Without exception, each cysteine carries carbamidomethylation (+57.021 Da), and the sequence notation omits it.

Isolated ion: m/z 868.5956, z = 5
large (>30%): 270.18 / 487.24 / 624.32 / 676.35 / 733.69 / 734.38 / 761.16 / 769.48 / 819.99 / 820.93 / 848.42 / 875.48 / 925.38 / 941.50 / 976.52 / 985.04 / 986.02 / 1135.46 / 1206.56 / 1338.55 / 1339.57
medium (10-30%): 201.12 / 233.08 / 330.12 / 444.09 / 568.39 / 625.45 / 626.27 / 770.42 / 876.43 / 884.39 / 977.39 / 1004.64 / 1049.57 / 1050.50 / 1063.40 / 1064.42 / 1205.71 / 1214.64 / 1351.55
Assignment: no reliable match
Measured neutral mass: 4337.942 Da

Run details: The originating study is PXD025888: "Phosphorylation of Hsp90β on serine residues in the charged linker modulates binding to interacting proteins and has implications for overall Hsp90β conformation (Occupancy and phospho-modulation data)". The sample under study is from Homo sapiens. For these measurements the instrument was Orbitrap Fusion. Fragments were measured at unit resolution, so match them within 0.5 m/z.